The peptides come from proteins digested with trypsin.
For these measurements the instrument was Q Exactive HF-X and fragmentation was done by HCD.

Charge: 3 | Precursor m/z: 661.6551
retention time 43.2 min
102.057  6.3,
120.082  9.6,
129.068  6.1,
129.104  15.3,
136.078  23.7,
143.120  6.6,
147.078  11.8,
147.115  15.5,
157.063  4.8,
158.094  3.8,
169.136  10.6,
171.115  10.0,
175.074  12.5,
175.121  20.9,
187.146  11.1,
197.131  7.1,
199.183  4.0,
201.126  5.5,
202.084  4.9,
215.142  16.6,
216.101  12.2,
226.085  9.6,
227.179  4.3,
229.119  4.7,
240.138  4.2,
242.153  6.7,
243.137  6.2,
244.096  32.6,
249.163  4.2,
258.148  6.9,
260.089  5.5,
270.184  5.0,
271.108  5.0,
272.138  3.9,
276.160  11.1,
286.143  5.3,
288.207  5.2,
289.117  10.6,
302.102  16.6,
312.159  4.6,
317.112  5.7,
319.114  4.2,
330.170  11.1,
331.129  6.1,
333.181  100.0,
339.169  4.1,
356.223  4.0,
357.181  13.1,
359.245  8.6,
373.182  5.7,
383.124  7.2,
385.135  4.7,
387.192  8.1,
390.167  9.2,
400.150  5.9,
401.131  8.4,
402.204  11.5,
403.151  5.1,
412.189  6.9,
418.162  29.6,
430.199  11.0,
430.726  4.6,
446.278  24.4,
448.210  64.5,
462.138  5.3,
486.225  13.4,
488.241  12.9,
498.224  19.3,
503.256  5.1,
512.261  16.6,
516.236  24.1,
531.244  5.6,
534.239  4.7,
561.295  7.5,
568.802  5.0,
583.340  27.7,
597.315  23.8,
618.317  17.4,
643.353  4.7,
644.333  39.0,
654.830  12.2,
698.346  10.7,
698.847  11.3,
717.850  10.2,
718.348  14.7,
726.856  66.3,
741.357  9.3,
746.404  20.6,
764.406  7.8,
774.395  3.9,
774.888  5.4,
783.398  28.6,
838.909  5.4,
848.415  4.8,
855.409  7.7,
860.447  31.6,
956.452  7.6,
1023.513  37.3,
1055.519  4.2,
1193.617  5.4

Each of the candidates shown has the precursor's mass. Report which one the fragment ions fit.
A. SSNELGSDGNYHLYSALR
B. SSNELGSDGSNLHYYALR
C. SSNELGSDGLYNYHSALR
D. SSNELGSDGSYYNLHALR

C, that is, SSNELGSDGLYNYHSALR.

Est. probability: 99%
Peak identities: 102.057 imm E; 136.078 imm Y; 143.120 LG-CO internal; 147.078 a2; 157.063 b2-H2O; 158.094 y1-NH3; 171.115 LG internal; 175.074 b2; 175.121 y1; 202.084 SN internal; 215.142 EL-CO internal; 216.101 NE-CO internal; 226.085 NE-H2O internal; 240.138 LGS-H2O internal; 243.137 EL internal; 244.096 NE internal; 258.148 LGS internal; 260.089 GSD internal; 271.108 b3-H2O; 286.143 DGL internal; 288.207 y2; 289.117 b3; 317.112 GSDG internal; 331.129 SNE internal; 339.169 NEL-H2O internal; 357.181 NEL internal; 359.245 y3; 387.192 ELGS internal; 390.167 a4; 400.150 b4-H2O; 401.131 b4-NH3; 418.162 b4; 430.726 y7++; 446.278 y4; 503.256 y8-H2O++; 512.261 y8++; 531.244 b5; 568.802 y9++; 583.340 y5; 597.315 y10++; 654.830 y11++; 698.346 y12++; 698.847 y12++ isotope; 717.850 y13-H2O++; 718.348 y13-NH3++; 726.856 y13++; 746.404 y6; 774.395 y14-H2O++; 774.888 y14-NH3++; 783.398 y14++; 838.909 y15-H2O++; 860.447 y7; 1023.513 y8; 1193.617 y10